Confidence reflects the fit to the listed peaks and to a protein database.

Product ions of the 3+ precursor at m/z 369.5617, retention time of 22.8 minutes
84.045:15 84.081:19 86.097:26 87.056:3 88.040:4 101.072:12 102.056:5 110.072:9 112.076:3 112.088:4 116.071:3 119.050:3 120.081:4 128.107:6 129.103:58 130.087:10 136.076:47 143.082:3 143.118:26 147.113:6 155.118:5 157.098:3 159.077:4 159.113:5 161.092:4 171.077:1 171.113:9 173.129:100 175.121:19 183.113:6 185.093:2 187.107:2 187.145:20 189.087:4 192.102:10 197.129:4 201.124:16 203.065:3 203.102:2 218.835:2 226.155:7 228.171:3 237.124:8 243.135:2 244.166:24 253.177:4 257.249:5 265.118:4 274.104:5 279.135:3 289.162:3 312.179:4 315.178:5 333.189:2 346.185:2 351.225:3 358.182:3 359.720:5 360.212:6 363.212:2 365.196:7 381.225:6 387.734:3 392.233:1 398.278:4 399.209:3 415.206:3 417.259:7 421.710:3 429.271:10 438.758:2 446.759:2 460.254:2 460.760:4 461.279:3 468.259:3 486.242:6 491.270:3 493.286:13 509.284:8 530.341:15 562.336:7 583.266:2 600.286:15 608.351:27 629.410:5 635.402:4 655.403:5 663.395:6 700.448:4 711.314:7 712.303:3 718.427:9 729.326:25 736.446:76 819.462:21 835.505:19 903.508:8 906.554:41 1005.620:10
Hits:
1. TVAVKVQHPK - high
Modified residues: none | Monoisotopic mass: 1105.6608 Da | Mass error: +2.2 ppm | Cleavages seen: 8 of 9 | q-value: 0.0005 | Taxon: Homo sapiens | Neutral mass: 1105.663 Da | Order taken from the database: A3-V4
Annotated peaks: a2 at 173.129 | y6 at 736.446 | y1-H2O at 129.103 | y8 at 906.554 | y5 at 608.351 | y2 at 244.166 | K-NH3 immonium at 84.081 | b2 at 201.124 | Q-NH3 immonium at 84.045 | int KVQH at 493.286 | Q immonium at 101.072 | y1-NH3 at 130.087 | y9 at 1005.620 | H immonium at 110.072 | y4 at 509.284 | int VQH at 365.196 | y2-H2O at 226.155 | y3 at 381.225 | y6-NH3²⁺ at 360.212 | b2-H2O at 183.113 | y1 at 147.113 | int VAVK at 398.278 | y4-H2O at 491.270 | y3-H2O at 363.212
Likely co-fragmented peptide: YTIENSSHR, 3+, precursor 369.51. Ions: y1 at 175.121 | b2 at 265.118 | y2 at 312.179 | y3 at 399.209 | y4 at 486.242 | y5 at 600.286 | y6 at 729.326

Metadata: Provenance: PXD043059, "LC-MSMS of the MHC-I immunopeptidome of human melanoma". Taxon: Homo sapiens. Experimental condition: extract: MHC class I immunoprecipitated peptides. Protease treatment was omitted before the peptides were measured. Run on orbitrap.